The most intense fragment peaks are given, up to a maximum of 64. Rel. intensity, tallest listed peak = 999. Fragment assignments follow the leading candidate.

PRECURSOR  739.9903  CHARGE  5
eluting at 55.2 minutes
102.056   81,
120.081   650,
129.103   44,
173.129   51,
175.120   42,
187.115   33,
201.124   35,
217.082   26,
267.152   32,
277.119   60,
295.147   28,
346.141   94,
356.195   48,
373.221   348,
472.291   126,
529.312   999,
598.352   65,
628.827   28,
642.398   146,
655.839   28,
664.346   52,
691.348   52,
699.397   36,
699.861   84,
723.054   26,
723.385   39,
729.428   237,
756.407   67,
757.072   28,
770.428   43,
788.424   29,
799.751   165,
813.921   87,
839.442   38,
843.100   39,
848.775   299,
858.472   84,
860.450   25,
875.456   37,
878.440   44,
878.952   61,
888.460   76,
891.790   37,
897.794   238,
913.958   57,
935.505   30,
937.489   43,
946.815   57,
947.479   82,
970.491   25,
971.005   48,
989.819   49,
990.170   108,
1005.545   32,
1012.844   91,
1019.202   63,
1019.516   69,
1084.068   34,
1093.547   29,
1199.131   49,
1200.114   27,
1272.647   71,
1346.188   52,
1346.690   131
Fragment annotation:
* 175.120 = y1
* 373.221 = y3
* 187.115 = y3 2+
* 472.291 = y4
* 529.312 = y5
* 642.398 = y6
* 729.428 = y7
* 858.472 = y8
* 1005.545 = y9
* 878.952 = y15 2+
* 935.505 = y16 2+
* 598.352 = b5
* 699.397 = b6
* 770.428 = b7
* 628.827 = b11 2+
* 664.346 = b12 2+
* 699.861 = b13 2+
* 756.407 = b14 2+
* 813.921 = b15 2+
* 878.440 = b16 2+
* 913.958 = b17 2+
* 970.491 = b18 2+
* 1084.068 = b20 2+
* 723.054 = b20 3+
* 1199.131 = b22 2+
* 799.751 = b22 3+
* 1272.647 = b23 2+
* 848.775 = b23 3+
* 1346.188 = b24 2+
* 897.794 = b24 3+
* 946.815 = b25 3+
* 989.819 = b26 3+
* 356.195 = y3-NH3
* 655.839 = b12-NH3 2+
* 691.348 = b13-NH3 2+
* 173.129 = internal VT-CO
* 201.124 = internal VT
* 217.082 = internal ES
* 267.152 = internal FF-CO
* 277.119 = internal EF
* 295.147 = internal FF
* 102.056 = E immonium
* 120.081 = F immonium
* 723.385 = b20 3+ isotope
* 1346.690 = b24 2+ isotope
Top hit: RVWGVTAKDENAAIDEAIARTEFFFESLGVPTR - 99%
Modifications: none | Theoretical neutral mass: 3694.8744 Da | Share of listed intensity explained: 83% | Cleavages seen: 22 of 32 | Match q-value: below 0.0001 | Measured neutral mass: 3694.915 Da

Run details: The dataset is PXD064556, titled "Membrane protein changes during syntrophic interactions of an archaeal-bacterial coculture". Species in the dataset: Nitratidesulfovibrio vulgaris str. Hildenborough and Methanococcus maripaludis S2. Digestion was done with trypsin. The mass spectrometer used was Orbitrap Exploris 480, with HCD as the fragmentation method.